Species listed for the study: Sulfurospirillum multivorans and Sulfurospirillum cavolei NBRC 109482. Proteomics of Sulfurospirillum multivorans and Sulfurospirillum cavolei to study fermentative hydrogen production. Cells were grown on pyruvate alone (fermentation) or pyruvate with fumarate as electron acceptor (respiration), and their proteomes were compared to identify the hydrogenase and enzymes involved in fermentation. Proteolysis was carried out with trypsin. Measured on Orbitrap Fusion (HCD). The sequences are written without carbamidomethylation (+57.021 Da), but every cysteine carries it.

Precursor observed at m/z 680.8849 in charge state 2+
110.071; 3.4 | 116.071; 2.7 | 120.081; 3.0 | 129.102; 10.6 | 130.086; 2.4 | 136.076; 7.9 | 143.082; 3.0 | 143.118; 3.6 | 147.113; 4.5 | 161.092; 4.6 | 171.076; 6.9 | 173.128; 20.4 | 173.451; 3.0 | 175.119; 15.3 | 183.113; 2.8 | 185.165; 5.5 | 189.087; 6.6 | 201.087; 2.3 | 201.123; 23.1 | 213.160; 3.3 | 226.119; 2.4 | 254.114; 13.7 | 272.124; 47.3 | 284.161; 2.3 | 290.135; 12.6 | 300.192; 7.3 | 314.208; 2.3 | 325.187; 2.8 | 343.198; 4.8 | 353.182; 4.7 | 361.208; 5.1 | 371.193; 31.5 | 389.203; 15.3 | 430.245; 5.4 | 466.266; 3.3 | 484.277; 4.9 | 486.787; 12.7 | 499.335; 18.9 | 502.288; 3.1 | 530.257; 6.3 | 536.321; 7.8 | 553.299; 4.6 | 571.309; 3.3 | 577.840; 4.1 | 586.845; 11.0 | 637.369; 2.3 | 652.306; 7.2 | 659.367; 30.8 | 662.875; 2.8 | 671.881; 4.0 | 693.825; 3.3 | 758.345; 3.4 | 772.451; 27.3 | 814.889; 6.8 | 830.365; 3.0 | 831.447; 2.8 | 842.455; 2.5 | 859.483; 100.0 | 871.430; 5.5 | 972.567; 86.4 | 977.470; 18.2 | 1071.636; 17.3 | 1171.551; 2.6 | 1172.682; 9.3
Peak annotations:
m/z 175.12: y1
m/z 499.34: y4
m/z 659.37: y5
m/z 772.45: y6
m/z 859.48: y7
m/z 430.25: y7++
m/z 972.57: y8
m/z 486.79: y8++
m/z 1071.64: y9
m/z 536.32: y9++
m/z 1172.68: y10
m/z 586.85: y10++
m/z 637.37: y11++
m/z 189.09: b2
m/z 290.14: b3
m/z 389.20: b4
m/z 502.29: b5
m/z 842.46: y7-NH3
m/z 577.84: y10-H2O++
m/z 171.08: b2-H2O
m/z 272.12: b3-H2O
m/z 371.19: b4-H2O
m/z 484.28: b5-H2O
m/z 571.31: b6-H2O
m/z 161.09: a2
m/z 361.21: a4
m/z 671.88: precursor-H2O++
m/z 173.13: internal TV-CO
m/z 183.11: internal TV-H2O
m/z 185.17: internal VL-CO
m/z 201.12: internal TV
m/z 213.16: internal VL
m/z 300.19: internal VLS
m/z 314.21: internal TVL
Plausible peptides:
1) STTVLSLCPVKR - confident
Modifications: only the fixed ones; Chemical formula: C58H105N17O18S; Calculated monoisotopic mass: 1359.7544 Da; Matched intensity: 79%; Bond coverage: 9 of 11; Protein match: Fumarate reductase flavoprotein subunit (frdA, A0AA86AJI6); Location: 30-41; Taxon: Sulfurospirillum multivorans; Observed mass: 1359.755 Da; Cleavage: one end was not made by the enzyme